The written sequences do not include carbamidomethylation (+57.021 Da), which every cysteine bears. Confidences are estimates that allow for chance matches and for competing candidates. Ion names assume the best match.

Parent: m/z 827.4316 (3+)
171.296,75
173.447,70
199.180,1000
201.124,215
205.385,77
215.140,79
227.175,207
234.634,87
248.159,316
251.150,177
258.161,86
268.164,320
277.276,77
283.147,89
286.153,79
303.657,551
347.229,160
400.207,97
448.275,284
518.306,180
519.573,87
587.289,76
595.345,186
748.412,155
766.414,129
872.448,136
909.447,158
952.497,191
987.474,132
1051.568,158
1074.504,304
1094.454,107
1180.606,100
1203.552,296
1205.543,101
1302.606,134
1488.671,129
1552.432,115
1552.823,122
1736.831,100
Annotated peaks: y2 +TK 248.16; y3 +V 347.23; y4 +T 448.28; y5 +F 595.35; y7 +NY 872.45; y8 +D 987.47; y9 +S 1074.50; y10 +E 1203.55; y11 +V 1302.61; y14 +TFW 1736.83; b2 +LL 227.18; a2 199.18; int. TV 201.12; int. LH 251.15; int. WV-CO 258.16; int. PAV 268.16; int. WV 286.15; int. PAVLH 518.31
Ranking:
1. LLPAVLHTFWVESDNYFTVTK (very high, 99%)
Chemical formula: C119H174N26O32 | Monoisotopic mass: 2479.2787 Da | Error: -2.3 ppm | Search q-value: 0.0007 | Order not shown by the fragments: P3-H7, T8-W10, N15-Y16, T20-K21

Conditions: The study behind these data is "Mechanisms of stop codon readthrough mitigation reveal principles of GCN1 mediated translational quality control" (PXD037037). Organisms in this study: Caenorhabditis elegans and Homo sapiens. Protein digestion was performed with trypsin. Instrument: Q Exactive HF, HCD.